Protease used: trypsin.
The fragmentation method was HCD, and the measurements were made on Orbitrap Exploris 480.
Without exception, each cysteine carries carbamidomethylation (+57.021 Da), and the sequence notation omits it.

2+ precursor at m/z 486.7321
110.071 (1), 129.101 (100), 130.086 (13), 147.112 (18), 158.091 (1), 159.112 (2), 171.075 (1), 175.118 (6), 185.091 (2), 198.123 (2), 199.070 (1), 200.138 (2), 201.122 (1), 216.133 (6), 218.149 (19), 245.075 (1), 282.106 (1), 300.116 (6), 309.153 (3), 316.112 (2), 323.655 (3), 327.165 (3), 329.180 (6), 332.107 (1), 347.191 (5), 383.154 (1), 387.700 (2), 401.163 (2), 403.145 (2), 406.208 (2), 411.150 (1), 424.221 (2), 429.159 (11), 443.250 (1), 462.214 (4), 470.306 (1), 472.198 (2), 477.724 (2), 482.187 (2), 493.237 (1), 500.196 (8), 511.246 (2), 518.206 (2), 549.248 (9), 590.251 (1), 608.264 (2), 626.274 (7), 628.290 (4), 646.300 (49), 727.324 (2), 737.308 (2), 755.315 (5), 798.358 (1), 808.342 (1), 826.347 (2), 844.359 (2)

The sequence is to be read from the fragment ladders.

Precursor record: m/z 486.7321 | charge 2+ | neutral mass 971.450 Da.

y series from the C-terminal end, starting value H2O + H+ (19.018):
y1 147.112: +128.094 = K
y2 218.149: +71.037 = A
y3 347.191: +129.042 = E
y4 462.214: +115.023 = D
y5 549.248: +87.034 = S
y6 646.300: +97.052 = P
From: last y ion; to: whole peptide (MH+); difference: 326.16 = an unresolved gap

From a start of one proton (1.007), the b ions read from the N-terminal end:
b? 199.070: +198.063 = an unresolved gap
b? 327.165: +128.095 = K
b? 424.221: +97.056 = P
b? 511.246: +87.025 = S
b? 626.274: +115.028 = D
b? 755.315: +129.041 = E
b? 826.347: +71.032 = A
MH+ minus water minus the last b ion: 128.10 = K

Together the steps give [gap 198.063]KPSDEAK, with each open stretch written as its mass.

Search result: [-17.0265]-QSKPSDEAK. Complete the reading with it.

- [-17.0265]-QS: calculated 198.064, observed 198.063
The whole peptide comes to 971.456 Da, against 971.450 measured.

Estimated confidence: 99%
Interpreted peaks: 129.101 y1-H2O, 130.086 y1-NH3, 147.112 y1, 171.075 a2, 185.091 internal PS, 198.123 internal SK-H2O, 199.070 b2, 200.138 y2-H2O, 201.122 y2-NH3, 216.133 internal SK, 218.149 y2, 245.075 internal DE, 282.106 internal PSD-H2O, 300.116 internal PSD, 309.153 b3-H2O, 316.112 internal DEA, 323.655 y6++, 327.165 b3, 329.180 y3-H2O, 332.107 internal SDE, 347.191 y3, 387.700 y7++, 403.145 internal SDEA, 406.208 b4-H2O, 424.221 b4, 429.159 internal PSDE, 462.214 y4, 477.724 prec-H2O++, 493.237 b5-H2O, 500.196 internal PSDEA, 511.246 b5, 549.248 y5, 608.264 b6-H2O, 626.274 b6, 628.290 y6-H2O, 646.300 y6, 727.324 a7, 737.308 b7-H2O, 755.315 b7, 798.358 a8, 808.342 b8-H2O, 826.347 b8